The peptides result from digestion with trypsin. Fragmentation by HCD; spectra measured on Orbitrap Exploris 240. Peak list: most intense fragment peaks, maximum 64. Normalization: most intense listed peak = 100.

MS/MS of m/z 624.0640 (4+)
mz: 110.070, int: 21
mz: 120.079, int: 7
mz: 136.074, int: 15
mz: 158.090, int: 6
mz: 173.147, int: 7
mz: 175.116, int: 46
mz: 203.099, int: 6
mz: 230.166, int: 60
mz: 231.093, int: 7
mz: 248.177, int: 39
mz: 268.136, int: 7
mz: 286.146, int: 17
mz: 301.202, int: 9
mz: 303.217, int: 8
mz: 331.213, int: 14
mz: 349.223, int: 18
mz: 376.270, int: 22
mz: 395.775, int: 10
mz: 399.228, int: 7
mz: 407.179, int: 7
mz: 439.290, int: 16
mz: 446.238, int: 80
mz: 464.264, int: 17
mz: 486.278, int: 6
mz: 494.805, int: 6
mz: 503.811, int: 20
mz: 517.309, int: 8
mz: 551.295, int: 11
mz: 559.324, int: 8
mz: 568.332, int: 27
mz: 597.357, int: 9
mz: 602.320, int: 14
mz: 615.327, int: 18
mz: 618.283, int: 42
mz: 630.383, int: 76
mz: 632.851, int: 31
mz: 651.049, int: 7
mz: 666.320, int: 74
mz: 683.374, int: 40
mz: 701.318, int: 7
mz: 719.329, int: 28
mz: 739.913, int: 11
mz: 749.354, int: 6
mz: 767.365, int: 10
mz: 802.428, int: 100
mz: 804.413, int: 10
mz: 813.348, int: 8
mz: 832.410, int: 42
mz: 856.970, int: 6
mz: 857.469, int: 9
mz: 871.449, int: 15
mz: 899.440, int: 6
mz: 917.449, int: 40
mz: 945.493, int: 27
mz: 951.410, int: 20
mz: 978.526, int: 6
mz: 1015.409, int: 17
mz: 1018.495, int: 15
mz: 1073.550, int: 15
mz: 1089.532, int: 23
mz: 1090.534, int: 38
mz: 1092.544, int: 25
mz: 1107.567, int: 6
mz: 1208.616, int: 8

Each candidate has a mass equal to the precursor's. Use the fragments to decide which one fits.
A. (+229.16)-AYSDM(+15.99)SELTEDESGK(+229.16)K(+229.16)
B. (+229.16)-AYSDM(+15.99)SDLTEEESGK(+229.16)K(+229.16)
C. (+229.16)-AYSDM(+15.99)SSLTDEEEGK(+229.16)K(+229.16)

(+229.16)-AYSDM(+15.99)SDLTEEESGK(+229.16)K(+229.16), labeled B. b and y ions matched to peaks: 8 for A, 13 for B and 6 for C.

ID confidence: 99%
What each peak is: 136.07 is Imm-Y; 230.17 is cleaved tag; 301.20 is b1; 376.27 is y1; 395.78 is y3++; 439.29 is y4++; 464.26 is b2; 494.81 is y5-H2O++; 503.81 is y5++; 551.30 is b3; 559.32 is y6-H2O++; 568.33 is y6++; 632.85 is y7++; 666.32 is b4; 683.37 is y8++; 739.91 is y9++; 749.35 is b5-CH4SO; 813.35 is b5; 951.41 is b7-CH4SO; 1015.41 is b7